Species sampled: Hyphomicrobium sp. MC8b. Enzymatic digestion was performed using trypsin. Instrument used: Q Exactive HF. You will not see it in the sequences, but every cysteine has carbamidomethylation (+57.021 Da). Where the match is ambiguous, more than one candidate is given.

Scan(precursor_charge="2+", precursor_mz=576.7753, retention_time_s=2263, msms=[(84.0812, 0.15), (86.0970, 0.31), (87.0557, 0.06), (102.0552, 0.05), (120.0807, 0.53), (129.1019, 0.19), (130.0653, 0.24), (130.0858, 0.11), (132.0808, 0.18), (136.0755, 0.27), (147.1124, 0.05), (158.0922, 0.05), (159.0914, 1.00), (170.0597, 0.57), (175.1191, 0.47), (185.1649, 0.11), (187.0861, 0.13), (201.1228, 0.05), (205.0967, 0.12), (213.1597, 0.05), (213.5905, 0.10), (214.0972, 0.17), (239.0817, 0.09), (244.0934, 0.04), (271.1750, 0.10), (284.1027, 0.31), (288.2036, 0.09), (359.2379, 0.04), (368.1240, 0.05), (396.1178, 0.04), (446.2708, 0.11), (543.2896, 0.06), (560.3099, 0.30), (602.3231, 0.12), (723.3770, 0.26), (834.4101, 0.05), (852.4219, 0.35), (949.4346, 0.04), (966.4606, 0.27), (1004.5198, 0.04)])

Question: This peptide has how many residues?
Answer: 9 residues long.

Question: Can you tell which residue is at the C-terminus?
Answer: The residue is arginine (R).

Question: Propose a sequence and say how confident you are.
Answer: WNEYNSALR
ID confidence: 99%

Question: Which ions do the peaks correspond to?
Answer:
m/z 175.1191: y1
m/z 288.2036: y2
m/z 359.2379: y3
m/z 446.2708: y4
m/z 560.3099: y5
m/z 723.3770: y6
m/z 852.4219: y7
m/z 966.4606: y8
m/z 158.0922: y1-NH3
m/z 271.1750: y2-NH3
m/z 543.2896: y5-NH3
m/z 834.4101: y7-H2O
m/z 949.4346: y8-NH3
m/z 284.1027: b2-NH3
m/z 244.0934: int NE
m/z 86.0970: imm. L/I
m/z 87.0557: imm. N
m/z 102.0552: imm. E
m/z 136.0755: imm. Y
m/z 159.0914: imm. W